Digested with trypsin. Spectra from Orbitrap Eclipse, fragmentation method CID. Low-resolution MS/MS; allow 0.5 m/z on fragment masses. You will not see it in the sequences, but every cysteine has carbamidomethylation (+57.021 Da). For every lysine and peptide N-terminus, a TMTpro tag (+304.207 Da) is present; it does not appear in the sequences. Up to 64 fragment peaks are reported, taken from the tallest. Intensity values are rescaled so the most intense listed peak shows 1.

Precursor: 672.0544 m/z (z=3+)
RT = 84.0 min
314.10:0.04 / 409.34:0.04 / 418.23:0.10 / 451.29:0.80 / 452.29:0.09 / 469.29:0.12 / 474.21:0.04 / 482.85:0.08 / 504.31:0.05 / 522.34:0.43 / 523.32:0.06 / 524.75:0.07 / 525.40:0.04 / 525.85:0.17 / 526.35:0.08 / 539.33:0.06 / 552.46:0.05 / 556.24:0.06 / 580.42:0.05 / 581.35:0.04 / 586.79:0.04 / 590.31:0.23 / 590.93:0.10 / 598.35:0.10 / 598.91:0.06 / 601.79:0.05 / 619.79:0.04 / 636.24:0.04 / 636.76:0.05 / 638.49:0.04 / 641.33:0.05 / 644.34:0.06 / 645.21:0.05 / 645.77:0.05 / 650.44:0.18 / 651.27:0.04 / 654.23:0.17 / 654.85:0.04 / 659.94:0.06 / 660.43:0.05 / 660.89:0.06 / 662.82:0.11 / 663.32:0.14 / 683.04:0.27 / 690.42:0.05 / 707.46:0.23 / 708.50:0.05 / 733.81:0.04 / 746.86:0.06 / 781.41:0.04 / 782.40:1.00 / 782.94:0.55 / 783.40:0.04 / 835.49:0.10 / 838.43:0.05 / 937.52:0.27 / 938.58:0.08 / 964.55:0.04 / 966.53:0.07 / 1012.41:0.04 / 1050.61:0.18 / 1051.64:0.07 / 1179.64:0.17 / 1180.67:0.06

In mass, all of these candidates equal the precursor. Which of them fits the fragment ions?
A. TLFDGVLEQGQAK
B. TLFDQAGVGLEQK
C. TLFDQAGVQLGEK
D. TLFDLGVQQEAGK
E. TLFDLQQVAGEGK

Answer A: TLFDGVLEQGQAK. Series b and y, matched ions: 14 for A, 3 for B, 3 for C, 6 for D and 2 for E.

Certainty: very strong
Peak identities:
418.23  y5++
451.29  y1+
452.29  y1+ 13C
469.29  b6++
482.85  y6++
504.31  y2-H2O+
522.34  y2+
523.32  y2+ 13C
525.85  b7++
539.33  y7++
590.31  b8++
638.49  a3+
650.44  y3+
651.27  y3+ 13C
654.23  b9++
683.04  b10++
690.42  y4-NH3+
707.46  y4+
708.50  y4+ 13C
746.86  b11++
781.41  b4+
782.40  b12++
835.49  y5+
838.43  b5+
937.52  b6+
938.58  b6+ 13C
964.55  y6+
1050.61  b7+
1051.64  b7+ 13C
1179.64  b8+
1180.67  b8+ 13C